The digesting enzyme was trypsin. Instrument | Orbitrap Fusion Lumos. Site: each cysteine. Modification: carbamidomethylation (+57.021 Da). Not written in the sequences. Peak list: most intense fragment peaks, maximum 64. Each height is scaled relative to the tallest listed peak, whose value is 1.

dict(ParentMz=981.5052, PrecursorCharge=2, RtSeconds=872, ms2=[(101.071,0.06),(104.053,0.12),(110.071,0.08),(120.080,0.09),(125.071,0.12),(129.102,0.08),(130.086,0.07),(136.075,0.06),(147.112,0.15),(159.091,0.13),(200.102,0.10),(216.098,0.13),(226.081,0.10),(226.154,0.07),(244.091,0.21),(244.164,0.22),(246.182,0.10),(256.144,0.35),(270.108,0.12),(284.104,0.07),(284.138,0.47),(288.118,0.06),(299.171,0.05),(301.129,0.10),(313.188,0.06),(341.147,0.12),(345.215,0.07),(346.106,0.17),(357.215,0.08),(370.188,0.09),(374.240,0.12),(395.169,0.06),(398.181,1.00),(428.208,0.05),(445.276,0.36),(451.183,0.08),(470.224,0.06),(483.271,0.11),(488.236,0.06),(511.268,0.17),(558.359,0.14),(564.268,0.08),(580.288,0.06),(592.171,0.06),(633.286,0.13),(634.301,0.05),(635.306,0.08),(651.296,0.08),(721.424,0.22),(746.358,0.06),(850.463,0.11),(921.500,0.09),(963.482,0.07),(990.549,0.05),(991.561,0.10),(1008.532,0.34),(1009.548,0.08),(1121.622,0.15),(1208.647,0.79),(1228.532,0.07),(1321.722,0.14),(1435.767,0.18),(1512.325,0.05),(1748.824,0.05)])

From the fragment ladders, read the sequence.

Precursor m/z 981.5052, charge 2+, neutral mass 1960.996 Da.

Here is the y series, read from the C-terminus and starting from water plus a proton (19.018):
y1 147.112: +128.094 = K
y2 246.182: +99.070 = V
y3 374.240: +128.058 = Q
y4 445.276: +71.036 = A
y5 558.359: +113.083 = L/I
y6 721.424: +163.065 = Y
y7 850.463: +129.039 = E
y8 921.500: +71.037 = A
y9 1008.532: +87.032 = S
y10 1121.622: +113.090 = L/I
y11 1208.647: +87.025 = S
y12 1321.722: +113.075 = L/I
y13 1435.767: +114.045 = N
What remains between the final y ion and the whole peptide (MH+)? 526.24 = an unread stretch

We read the b series from the N-terminus, starting from a proton (1.007):
b2 244.091: +243.084 = maybe D + Q, or E + N, or G + W; order not shown
b3 341.147: +97.056 = P

From b 341.147, y 1435.767 and the neutral mass: 186.10 = W

Partial sequence: <243.084>PWNLSLSAEYLAQVK. L = Leu or Ile.

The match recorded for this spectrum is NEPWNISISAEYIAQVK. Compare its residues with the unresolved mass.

243.084 = NE (calculated 243.086)
Its calculated mass is 1960.989 Da, and the precursor gives 1960.996.

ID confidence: confident
Interpreted peaks: imm. Q (101.071); y1-H2O (129.102); y1-NH3 (130.086); imm. Y (136.075); y1 (147.112); imm. W (159.091); int(AQ) (200.102); a2 (216.098); b2-H2O (226.081); b2 (244.091); y2 (246.182); int(PW-CO) (256.144); int(SAE-H2O) (270.108); int(PW) (284.138); int(SAE) (288.118); int(AQV) (299.171); int(WN) (301.129); int(IAQ) (313.188); b3 (341.147); y3-NH3 (357.215); y3 (374.240); int(PWN) (398.181); y4 (445.276); int(SAEY) (451.183); int(PWNI) (511.268); y5 (558.359); y6 (721.424); y7 (850.463); y8 (921.500); y9 (1008.532); y10 (1121.622); y11 (1208.647); y12 (1321.722); y13 (1435.767)